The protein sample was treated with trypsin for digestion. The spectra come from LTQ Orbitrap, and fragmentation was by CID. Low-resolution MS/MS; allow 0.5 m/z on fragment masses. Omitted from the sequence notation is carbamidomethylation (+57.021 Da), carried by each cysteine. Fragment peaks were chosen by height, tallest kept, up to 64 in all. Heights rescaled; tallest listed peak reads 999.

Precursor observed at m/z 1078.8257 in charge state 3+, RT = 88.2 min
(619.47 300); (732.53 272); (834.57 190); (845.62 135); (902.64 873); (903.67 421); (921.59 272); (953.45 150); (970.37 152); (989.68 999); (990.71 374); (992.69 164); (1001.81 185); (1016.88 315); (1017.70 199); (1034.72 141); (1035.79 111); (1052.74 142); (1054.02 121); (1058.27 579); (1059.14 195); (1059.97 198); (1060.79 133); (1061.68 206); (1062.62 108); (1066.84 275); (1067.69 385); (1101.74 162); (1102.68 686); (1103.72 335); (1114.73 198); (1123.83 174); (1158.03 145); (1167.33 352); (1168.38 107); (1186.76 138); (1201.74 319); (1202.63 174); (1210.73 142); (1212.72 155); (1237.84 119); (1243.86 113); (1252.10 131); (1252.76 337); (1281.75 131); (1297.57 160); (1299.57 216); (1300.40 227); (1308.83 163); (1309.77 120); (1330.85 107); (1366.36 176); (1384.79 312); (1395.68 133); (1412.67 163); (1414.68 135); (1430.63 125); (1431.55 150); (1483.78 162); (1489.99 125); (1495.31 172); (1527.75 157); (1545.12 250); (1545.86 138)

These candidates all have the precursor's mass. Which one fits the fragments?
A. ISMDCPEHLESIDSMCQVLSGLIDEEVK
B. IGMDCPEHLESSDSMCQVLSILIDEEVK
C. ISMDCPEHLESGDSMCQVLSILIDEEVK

A, which is ISMDCPEHLESIDSMCQVLSGLIDEEVK. How many b and y ions does each candidate match? 24 for A, 11 for B and 15 for C.

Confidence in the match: 0.99
What each peak is: 619.47 y5, 732.53 y6, 845.62 y7, 902.64 y8, 989.68 y9, 1102.68 y10, 1489.99 y13, 1212.72 b10, 1299.57 b11, 1412.67 b12, 1527.75 b13, 1123.83 b19++, 1167.33 b20++, 1252.10 b22++, 1308.83 b23++, 1366.36 b24++, 1495.31 b26++, 1545.12 b27++, 1058.27 b18-H2O++, 1114.73 b19-H2O++, 1186.76 b21-H2O++, 1384.79 a12, 953.45 b16++ or b8-NH3, 1201.74 y11 or y21++, 903.67 y8 isotope, 990.71 y9 isotope, 1103.72 y10 isotope